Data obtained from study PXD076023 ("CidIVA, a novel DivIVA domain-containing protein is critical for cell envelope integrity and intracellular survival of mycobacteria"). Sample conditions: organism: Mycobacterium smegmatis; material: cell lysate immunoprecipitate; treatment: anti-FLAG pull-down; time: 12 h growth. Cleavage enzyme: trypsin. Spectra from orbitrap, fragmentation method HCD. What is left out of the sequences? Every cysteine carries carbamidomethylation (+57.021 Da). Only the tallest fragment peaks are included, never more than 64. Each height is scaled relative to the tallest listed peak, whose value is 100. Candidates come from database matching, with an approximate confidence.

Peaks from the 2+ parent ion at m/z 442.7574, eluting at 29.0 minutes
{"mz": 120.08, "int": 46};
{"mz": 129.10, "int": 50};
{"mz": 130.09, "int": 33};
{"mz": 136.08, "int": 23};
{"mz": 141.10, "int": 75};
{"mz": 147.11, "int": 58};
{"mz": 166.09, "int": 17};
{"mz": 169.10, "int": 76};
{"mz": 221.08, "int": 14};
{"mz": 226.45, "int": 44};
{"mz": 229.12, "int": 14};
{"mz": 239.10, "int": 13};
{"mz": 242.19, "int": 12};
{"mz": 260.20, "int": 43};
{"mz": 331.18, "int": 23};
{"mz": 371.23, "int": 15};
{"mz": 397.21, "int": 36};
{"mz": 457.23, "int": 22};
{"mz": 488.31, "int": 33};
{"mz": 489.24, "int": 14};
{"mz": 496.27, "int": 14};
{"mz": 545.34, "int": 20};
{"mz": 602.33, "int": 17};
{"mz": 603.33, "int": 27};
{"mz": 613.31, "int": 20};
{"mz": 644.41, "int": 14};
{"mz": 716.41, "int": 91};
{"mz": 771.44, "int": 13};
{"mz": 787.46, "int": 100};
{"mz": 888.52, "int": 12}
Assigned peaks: 147.11 is y1 +K, 260.20 is y2 +L, 488.31 is y4 +VE, 603.33 is y5 +D, 716.41 is y6 +L, 787.46 is y7 +A, 169.10 is b2 +PA, 397.21 is b4 +LD, 496.27 is b5 +V, 129.10 is y1-H2O, 130.09 is y1-NH3, 242.19 is y2-H2O, 371.23 is y3-H2O, 141.10 is a2, 229.12 is internal-LD, 457.23 is internal-LDVE
Ranking:
1) PALDVELK, very strong
Chemical formula: C40H69N9O13
Mass error: -1.4 ppm
Explained intensity: 71%
Observed mass: 883.500 Da